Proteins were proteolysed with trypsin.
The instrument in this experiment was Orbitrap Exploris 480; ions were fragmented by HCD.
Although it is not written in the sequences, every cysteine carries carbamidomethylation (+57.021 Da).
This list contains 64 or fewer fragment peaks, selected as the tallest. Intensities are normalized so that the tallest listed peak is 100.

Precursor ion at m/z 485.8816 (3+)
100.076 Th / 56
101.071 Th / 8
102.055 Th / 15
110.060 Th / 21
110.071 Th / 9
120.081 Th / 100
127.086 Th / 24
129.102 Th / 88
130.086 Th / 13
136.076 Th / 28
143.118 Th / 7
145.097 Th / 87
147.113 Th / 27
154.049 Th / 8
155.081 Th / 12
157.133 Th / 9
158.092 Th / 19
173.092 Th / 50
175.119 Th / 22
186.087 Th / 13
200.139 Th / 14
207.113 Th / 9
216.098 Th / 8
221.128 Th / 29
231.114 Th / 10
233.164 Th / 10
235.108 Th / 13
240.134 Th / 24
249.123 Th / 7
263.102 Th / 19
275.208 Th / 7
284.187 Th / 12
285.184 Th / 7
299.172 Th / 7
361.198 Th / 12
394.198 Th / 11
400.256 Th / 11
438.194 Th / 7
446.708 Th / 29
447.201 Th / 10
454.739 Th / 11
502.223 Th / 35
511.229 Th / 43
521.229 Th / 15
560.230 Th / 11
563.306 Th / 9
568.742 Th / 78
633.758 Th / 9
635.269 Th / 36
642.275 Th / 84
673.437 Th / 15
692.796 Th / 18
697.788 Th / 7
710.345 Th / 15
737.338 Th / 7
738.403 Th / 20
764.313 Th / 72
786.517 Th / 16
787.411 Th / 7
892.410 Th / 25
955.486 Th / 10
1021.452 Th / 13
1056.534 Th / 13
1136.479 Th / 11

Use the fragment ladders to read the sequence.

Precursor neutral mass is 1454.623 Da (m/z 485.8816, charge state 3+).

With water plus a proton (19.018) as the starting point, the y ladder from the C-terminus reads:
y1 175.119: +156.101 = R
y2 361.198: +186.079 = W
y3 521.229: +160.031 = C(+57.02)
y4 635.269: +114.040 = N
y5 764.313: +129.044 = E
y6 892.410: +128.097 = K
y7 1021.452: +129.042 = E
y8 1136.479: +115.027 = D
Last y ion to MH+: 319.15 = tentatively R + Y, order unknown

So far the sequence reads (319.15 Da)DEKENCWR, with masses in place of the unread parts.

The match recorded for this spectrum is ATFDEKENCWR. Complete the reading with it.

- ATF: calculated 319.153, observed 319.15
Its calculated mass is 1454.625 Da, and the precursor gives 1454.623.

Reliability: 0.99
Peak identities: {"175.119": "y1", "361.198": "y2", "521.229": "y3", "635.269": "y4", "764.313": "y5", "892.410": "y6", "446.708": "y6(2+)", "1021.452": "y7", "511.229": "y7(2+)", "1136.479": "y8", "568.742": "y8(2+)", "642.275": "y9(2+)", "692.796": "y10(2+)", "173.092": "b2", "158.092": "y1-17", "438.194": "y6-17(2+)", "502.223": "y7-18(2+)", "560.230": "y8-17(2+)", "633.758": "y9-17(2+)", "155.081": "b2-18", "145.097": "a2", "221.128": "internal TF-28", "231.114": "internal TF-18", "235.108": "internal FD-28", "249.123": "internal TF", "263.102": "internal FD", "102.055": "imm. E", "120.081": "imm. F"}